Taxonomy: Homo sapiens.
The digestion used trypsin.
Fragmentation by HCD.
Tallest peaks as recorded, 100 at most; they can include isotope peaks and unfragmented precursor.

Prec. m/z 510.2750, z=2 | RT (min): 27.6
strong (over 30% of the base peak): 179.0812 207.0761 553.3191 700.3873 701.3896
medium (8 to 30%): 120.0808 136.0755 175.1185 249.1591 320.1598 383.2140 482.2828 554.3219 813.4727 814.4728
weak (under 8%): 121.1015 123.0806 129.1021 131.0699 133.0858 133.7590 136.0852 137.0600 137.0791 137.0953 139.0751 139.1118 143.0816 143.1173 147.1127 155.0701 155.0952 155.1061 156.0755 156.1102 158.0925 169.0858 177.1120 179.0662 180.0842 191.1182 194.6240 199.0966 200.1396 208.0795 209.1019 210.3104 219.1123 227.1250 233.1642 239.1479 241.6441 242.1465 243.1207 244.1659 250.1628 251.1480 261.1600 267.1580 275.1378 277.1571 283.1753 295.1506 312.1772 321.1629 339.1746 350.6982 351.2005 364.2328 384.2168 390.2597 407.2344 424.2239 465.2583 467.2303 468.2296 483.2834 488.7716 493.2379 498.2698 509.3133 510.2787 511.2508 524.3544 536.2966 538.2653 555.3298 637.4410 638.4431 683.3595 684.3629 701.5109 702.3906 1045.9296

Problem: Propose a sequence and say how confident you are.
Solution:
  (carb)-YIFAVAHR (99%)

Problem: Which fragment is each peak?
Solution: 700.3873 = y6, 553.3191 = y5, 207.0761 = b1, 701.3896 = y6 M+1, 179.0812 = a1, 482.2828 = y4, 813.4727 = y7, 136.0755 = immonium Y, 320.1598 = b2, 554.3219 = y5 M+1, 383.2140 = y3, 175.1185 = y1, 814.4728 = y7 M+1, 120.0808 = immonium F, 350.6982 = y6^2, 467.2303 = b3, 702.3906 = y6 M+2, 483.2834 = y4 M+1, 312.1772 = y2, 683.3595 = y6-17, 233.1642 = internal IF-28, 208.0795 = b1 M+1, 538.2653 = b4, 295.1506 = y2-17, 219.1123 = internal FA, 321.1629 = b2 M+1, 180.0842 = a1 M+1, 465.2583 = y4-17, 384.2168 = y3 M+1, 468.2296 = b3 M+1, 191.1182 = internal FA-28, 351.2005 = y6^2 M+1, 684.3629 = y6-17 M+1, 137.0791 = immonium Y M+1, 536.2966 = y5-17, 158.0925 = y1-17, 261.1600 = internal IF, 555.3298 = y5 M+2, 209.1019 = internal AH, 241.6441 = y4^2

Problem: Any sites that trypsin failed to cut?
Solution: None were missed.

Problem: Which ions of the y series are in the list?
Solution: y1, y2, y3, y4, y5, y6 and y7.